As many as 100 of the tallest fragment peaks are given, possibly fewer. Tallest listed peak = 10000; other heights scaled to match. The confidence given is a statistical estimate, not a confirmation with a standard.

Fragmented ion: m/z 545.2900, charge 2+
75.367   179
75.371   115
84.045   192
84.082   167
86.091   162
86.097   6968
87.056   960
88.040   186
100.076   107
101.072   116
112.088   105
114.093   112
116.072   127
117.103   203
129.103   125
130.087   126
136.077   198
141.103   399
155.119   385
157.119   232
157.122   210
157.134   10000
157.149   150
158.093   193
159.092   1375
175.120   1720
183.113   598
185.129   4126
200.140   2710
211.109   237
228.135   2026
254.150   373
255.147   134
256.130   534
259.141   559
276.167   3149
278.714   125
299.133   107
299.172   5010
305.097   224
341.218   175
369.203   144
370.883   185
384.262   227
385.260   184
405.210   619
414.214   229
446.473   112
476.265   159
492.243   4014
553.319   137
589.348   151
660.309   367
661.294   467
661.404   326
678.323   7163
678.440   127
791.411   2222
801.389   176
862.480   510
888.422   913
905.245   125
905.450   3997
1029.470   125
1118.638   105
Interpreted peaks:
  157.134 a2
  678.323 y5
  86.097 imm L/I
  299.172 b3
  185.129 b2
  492.243 y4
  905.450 y7
  276.167 y2
  200.140 internal IN-CO
  791.411 y6
  228.135 internal IN
  175.120 y1
  159.092 imm W
  87.056 imm N
  888.422 y7-NH3
  405.210 y3
  259.141 y2-NH3
  661.294 y5-NH3
  660.309 y5-H2O
  414.214 internal NLW
  158.093 y1-NH3
  84.045 imm E-H2O
  341.218 internal INL
  112.088 imm R-NH3
Candidate peptides:
1) AINLWSETR 99%
Chemical formula: C48H76N14O15
Precursor error: +3.7 ppm
Explained intensity: 88%
Species: Sordaria macrospora
Residues whose order the peaks leave open: A1-I2

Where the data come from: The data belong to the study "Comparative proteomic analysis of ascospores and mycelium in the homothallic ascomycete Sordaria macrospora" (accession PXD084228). Taxonomy: Sordaria macrospora. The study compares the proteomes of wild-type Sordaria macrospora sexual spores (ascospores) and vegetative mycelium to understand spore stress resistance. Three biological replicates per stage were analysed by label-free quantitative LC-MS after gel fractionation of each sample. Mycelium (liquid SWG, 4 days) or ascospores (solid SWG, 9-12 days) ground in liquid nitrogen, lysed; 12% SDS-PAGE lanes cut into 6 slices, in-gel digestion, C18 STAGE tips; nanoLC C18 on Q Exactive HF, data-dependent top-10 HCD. Recorded for this sample: genotype: wild type; medium: SWG medium. enzyme=trypsin. Setup: Q Exactive HF, HCD.